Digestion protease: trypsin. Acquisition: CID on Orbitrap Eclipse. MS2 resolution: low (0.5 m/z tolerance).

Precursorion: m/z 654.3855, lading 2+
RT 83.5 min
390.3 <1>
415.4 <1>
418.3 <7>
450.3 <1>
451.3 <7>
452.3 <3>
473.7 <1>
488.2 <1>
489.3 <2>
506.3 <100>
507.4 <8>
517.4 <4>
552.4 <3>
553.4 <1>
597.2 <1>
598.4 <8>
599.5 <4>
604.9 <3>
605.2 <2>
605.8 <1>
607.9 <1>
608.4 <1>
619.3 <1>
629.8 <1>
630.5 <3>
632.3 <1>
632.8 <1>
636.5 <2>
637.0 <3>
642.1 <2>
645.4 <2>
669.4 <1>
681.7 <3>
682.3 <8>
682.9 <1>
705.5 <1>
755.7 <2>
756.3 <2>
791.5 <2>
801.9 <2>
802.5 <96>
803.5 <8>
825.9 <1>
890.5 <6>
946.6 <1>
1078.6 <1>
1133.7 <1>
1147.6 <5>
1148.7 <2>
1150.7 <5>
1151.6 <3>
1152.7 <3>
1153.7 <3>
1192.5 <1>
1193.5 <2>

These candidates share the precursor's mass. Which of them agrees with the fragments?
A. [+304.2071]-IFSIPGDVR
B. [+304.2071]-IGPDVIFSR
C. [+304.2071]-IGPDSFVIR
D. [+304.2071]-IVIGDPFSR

Candidate D. In terms of matched b and y ions, the counts are 3 for A, 3 for B, 3 for C and 8 for D.

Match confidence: very likely
Assignments: 506.3: y4; 802.5: b5; 507.4: y4+i; 803.5: b5+i; 418.3: b1; 890.5: y8; 517.4: b2; 630.5: b3; 645.4: prec-H2O(2+)